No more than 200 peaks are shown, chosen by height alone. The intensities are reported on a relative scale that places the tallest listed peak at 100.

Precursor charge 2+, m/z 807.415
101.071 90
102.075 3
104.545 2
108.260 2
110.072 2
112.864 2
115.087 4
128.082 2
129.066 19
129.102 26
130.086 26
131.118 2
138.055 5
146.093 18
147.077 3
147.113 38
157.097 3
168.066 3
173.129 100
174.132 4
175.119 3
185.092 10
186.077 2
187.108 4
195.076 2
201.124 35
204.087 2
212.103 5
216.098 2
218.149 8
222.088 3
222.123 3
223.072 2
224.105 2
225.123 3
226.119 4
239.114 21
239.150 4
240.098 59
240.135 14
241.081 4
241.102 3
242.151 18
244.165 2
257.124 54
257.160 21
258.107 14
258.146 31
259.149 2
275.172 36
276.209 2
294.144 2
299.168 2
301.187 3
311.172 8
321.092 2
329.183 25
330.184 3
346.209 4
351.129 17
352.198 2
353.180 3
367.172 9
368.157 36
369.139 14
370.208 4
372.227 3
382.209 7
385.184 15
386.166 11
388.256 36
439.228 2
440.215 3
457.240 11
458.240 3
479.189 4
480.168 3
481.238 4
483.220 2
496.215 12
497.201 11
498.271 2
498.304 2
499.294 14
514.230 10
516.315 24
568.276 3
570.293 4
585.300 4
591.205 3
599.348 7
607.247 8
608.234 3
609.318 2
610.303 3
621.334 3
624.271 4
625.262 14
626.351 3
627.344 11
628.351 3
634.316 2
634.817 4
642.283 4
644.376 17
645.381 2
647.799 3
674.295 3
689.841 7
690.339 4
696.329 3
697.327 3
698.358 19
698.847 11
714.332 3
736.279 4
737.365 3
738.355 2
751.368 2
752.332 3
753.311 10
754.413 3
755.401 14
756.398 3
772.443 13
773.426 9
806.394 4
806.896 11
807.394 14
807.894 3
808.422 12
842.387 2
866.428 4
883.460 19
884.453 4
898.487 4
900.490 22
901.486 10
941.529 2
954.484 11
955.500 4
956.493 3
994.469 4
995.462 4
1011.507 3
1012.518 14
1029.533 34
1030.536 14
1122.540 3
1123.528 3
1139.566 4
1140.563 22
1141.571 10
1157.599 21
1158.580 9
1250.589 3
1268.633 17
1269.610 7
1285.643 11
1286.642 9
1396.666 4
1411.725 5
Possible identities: {"SLQQQQ(deam)QQQQLQK": "probable, 90%", "SLQQQQQ(deam)QQQLQK": "outside chance, 5%"}
The site of the modification is ambiguous.
Calculated monoisotopic mass: 1612.8169 Da
Backbone bonds with an ion: 10 of 12
Organism: Homo sapiens
Precursor neutral mass: 1612.815 Da
Residues whose order the peaks leave open: S1-L2
Assignments (top candidate): y1 = 147.113, y2 = 275.172, y3 = 388.256, y4 = 516.315, y5 = 644.376, y7 = 900.490, y8 = 1029.533, y9 = 1157.599, y10 = 1285.643, b2 = 201.124, b3 = 329.183, b4 = 457.240, b5 = 585.300, y1-H2O = 129.102, y1-NH3 = 130.086, y2-H2O = 257.160, y2-NH3 = 258.146, y4-H2O = 498.304, y5-NH3 = 627.344, y6-NH3 = 755.401, y7-NH3 = 883.460, y9-NH3 = 1140.563, y10-NH3 = 1268.633, y10-NH3++ = 634.817, y11-NH3++ = 698.847, b3-H2O = 311.172, b4-H2O = 439.228, b4-NH3 = 440.215, b5-NH3 = 568.276, b6-H2O = 696.329, a2 = 173.129, a3 = 301.187, internal LQ = 242.151, internal QQ = 257.124, internal QQ(deam) = 258.107, internal LQQ = 370.208, internal QQQ = 385.184, internal QQQ(deam) = 386.166, internal LQQQ = 498.271, internal QQQQ(deam) = 514.230, imm. Q = 101.071, imm. Q M+1 = 102.075, a2 M+1 = 174.132, y2-NH3 M+1 = 259.149, b3 M+1 = 330.184, b4 M+1 = 458.240, y5-NH3 M+1 = 628.351, y5 M+1 = 645.381, b6-H2O M+1 = 697.327, y6-NH3 M+1 = 756.398, y7 M+1 = 901.486, y8 M+1 = 1030.536, y9-NH3 M+1 = 1141.571, y10 M+1 = 1286.642

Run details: Taxon: Homo sapiens. Sample details: run type: fraction series; material: post-mortem brain tissue; clinical group: dementia; fraction: ERLIC fraction 07. Protein cleavage by trypsin. Precursors were fragmented using HCD.